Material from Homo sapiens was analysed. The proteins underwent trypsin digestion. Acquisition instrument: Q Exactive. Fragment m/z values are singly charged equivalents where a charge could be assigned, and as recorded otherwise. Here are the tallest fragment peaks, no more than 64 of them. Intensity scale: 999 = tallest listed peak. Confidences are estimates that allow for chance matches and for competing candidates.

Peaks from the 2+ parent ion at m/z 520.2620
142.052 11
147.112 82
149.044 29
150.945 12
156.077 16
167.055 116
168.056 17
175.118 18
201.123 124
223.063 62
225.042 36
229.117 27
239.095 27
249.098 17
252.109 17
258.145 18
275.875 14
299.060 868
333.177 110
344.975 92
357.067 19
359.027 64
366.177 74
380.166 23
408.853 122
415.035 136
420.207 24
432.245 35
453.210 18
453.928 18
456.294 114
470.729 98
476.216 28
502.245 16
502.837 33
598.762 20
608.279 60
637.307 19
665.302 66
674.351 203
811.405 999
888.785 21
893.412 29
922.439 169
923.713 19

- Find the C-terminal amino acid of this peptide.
  Lysine (K)

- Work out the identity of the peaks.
  147.112 [y1], 333.177 [y3], 432.245 [y4], 674.351 [y6], 811.405 [y7], 470.729 [y8(2+)], 229.117 [b2], 366.177 [b3], 608.279 [b5], 893.412 [b8], 258.145 [y2-18], 922.439 [y8-18], 201.123 [a2], 252.109 [HN internal], 380.166 [HNQ internal]

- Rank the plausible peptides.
  VEHNQVGEK
Match probability: 99%

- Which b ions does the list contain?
  b2, b3, b5 and b8.